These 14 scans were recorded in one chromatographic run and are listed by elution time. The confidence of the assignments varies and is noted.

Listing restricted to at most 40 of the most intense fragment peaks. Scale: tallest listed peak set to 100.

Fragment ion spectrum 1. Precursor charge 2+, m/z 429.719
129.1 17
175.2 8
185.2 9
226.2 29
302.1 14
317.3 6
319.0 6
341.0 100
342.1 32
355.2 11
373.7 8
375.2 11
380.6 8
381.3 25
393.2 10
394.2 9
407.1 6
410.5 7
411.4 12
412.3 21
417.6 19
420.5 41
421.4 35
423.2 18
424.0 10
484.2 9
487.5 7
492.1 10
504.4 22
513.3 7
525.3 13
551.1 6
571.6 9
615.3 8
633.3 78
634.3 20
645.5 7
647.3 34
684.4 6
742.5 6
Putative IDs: none found

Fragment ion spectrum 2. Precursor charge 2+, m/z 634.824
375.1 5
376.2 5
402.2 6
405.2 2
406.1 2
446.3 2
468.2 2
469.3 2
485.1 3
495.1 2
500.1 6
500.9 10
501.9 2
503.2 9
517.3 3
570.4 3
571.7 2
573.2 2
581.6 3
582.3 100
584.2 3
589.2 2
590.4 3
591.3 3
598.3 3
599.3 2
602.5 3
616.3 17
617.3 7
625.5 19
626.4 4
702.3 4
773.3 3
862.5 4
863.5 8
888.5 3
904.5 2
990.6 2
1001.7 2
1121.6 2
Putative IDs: unassigned

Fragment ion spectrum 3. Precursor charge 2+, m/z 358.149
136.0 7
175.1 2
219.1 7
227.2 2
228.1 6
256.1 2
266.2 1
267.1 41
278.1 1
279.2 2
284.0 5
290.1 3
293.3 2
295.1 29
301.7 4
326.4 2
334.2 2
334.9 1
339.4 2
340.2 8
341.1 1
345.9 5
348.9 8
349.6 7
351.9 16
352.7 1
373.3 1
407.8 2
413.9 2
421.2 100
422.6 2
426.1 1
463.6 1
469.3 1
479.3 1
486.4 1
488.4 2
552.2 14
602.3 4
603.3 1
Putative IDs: unassigned

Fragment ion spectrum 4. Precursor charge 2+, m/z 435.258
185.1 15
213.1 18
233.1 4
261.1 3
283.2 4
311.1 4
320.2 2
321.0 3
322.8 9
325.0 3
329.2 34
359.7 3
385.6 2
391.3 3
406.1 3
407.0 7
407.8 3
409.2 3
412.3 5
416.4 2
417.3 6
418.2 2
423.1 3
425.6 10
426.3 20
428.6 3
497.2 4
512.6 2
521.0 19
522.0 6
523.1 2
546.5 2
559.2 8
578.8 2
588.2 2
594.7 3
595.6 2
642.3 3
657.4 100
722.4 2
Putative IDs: no reliable match

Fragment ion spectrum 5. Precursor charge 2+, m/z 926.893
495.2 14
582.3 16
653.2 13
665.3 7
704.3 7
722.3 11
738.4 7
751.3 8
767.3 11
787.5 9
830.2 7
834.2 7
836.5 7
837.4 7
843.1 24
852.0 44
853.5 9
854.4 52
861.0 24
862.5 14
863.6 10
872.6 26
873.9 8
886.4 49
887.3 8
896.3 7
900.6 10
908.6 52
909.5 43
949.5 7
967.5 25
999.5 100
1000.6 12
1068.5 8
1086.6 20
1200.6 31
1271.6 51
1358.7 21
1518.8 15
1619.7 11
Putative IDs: no confident match

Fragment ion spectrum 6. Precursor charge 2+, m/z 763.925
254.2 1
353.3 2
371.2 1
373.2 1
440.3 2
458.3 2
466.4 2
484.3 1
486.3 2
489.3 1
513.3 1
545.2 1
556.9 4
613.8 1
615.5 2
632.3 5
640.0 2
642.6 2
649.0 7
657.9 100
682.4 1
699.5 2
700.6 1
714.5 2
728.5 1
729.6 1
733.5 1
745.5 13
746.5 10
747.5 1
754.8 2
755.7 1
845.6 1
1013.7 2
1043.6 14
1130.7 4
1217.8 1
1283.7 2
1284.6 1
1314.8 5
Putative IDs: {"VLPSSPTPTTATINK": "90%"}
Taxon: Bacillus subtilis | Residues whose order the peaks leave open: V1-L2, P3-S4, P6-K15
Fragment matches: 657.9 -> y13²⁺, 1043.6 -> y10, 649.0 -> y13-H2O²⁺, 1314.8 -> y13, 1130.7 -> y11, 556.9 -> y11-H2O²⁺, 458.3 -> y4-NH3

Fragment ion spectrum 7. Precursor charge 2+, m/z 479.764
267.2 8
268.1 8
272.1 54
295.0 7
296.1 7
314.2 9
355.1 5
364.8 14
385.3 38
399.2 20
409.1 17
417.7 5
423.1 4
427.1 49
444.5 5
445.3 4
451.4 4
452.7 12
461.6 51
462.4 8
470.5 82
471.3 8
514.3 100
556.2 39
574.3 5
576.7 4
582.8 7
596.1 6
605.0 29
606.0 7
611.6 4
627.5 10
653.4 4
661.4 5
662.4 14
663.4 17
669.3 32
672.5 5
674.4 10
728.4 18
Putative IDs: {"ETTIEIPR": "85%"}
Taxon: Bacillus subtilis | Residues whose order the peaks leave open: E1-T2, P7-R8
Fragment matches: 514.3 -> y4, 470.5 -> parent-H2O²⁺, 272.1 -> y2, 385.3 -> y3, 728.4 -> y6, 364.8 -> y6²⁺, 627.5 -> y5, 314.2 -> b3-H2O, 574.3 -> b5, 445.3 -> b4

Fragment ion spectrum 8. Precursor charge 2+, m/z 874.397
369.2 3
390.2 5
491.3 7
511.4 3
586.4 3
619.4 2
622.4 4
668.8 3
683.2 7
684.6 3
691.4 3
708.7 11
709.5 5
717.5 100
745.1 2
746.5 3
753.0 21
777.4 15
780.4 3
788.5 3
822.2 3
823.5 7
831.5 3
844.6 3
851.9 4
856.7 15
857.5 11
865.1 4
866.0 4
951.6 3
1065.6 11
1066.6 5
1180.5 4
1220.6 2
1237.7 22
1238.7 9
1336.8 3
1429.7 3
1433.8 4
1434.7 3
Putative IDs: unknown

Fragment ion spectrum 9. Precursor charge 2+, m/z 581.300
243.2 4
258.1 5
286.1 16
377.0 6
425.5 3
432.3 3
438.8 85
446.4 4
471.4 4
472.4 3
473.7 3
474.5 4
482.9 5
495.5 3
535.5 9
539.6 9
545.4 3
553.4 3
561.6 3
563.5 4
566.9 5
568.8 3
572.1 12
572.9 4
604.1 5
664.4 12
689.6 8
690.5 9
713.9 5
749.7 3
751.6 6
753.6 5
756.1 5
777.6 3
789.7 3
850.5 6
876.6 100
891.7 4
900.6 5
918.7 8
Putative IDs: {"DGIPAYLAADR": "30%"}
Fragment matches: 876.6 -> y8, 438.8 -> y8²⁺, 286.1 -> b3, 572.1 -> parent-H2O²⁺, 258.1 -> a3, 545.4 -> y5, 432.3 -> y4

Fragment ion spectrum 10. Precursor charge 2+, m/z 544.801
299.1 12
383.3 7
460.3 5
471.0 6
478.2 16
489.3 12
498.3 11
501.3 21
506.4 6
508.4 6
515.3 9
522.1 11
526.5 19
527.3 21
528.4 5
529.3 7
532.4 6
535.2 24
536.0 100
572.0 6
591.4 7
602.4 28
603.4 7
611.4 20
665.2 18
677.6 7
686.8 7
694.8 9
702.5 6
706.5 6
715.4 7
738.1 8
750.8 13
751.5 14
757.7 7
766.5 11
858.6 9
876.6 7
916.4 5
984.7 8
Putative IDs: unidentified

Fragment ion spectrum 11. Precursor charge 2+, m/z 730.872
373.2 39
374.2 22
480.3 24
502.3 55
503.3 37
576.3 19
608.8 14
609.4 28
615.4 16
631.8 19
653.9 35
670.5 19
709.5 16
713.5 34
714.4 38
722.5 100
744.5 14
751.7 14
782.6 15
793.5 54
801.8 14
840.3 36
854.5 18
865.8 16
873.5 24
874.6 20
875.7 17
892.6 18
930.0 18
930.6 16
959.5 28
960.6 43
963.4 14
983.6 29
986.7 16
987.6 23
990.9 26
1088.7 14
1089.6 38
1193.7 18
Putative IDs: {"TMEIIEELEPTR": "80%"}
Fragment matches: 502.3 -> y4, 373.2 -> y3, 959.5 -> b8, 873.5 -> y7, 615.4 -> y5, 986.7 -> y8, 1088.7 -> b9, 744.5 -> y6

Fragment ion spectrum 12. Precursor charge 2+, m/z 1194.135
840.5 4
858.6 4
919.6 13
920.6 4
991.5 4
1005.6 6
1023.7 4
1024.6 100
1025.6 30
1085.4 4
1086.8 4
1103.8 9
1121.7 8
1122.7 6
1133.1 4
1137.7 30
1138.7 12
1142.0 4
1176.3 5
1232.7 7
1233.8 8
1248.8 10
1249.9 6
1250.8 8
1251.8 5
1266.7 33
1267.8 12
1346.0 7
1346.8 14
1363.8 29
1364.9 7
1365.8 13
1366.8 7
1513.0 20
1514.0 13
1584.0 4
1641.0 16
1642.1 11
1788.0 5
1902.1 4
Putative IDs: no peptide assigned

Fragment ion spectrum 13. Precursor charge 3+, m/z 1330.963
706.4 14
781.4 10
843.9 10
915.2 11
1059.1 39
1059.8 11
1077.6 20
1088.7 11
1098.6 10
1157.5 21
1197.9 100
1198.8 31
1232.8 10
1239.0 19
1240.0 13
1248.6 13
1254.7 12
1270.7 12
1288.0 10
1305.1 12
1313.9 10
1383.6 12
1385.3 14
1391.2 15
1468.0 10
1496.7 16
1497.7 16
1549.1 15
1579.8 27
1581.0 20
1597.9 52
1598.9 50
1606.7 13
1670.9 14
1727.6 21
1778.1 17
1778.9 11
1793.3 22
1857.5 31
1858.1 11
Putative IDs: {"IIEHC[Carbamidomethyl]LSQDGTELTPSDLGDDDLTLDELDKLMEIF": "60%"}
Fragment matches: 1197.9 -> y21²⁺, 1597.9 -> b14, 1598.9 -> b14 isotope, 1579.8 -> y13, 1581.0 -> y13 isotope, 1496.7 -> b13, 1549.1 -> b28²⁺, 1383.6 -> b12, 1254.7 -> b11, 1313.9 -> b24²⁺

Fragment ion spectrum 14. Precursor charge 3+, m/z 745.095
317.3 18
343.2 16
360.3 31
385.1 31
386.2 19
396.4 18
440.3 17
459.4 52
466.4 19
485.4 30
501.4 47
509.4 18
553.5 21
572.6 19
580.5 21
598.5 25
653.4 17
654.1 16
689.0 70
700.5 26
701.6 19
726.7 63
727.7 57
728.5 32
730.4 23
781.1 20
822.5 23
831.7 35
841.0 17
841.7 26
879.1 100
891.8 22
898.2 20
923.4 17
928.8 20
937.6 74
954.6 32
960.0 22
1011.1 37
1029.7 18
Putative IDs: no peptide assigned

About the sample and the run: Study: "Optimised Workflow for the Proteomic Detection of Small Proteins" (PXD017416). The sample was prepared from Bacillus subtilis subsp. subtilis str. 168. Sample details: strain: 168 trp+; material: cells; extract: trypsin digest; method: LTQ Orbitrap Elite, CID. The digesting enzyme was trypsin. Which fragmentation method? CID. Low-resolution MS/MS; allow 0.5 m/z on fragment masses.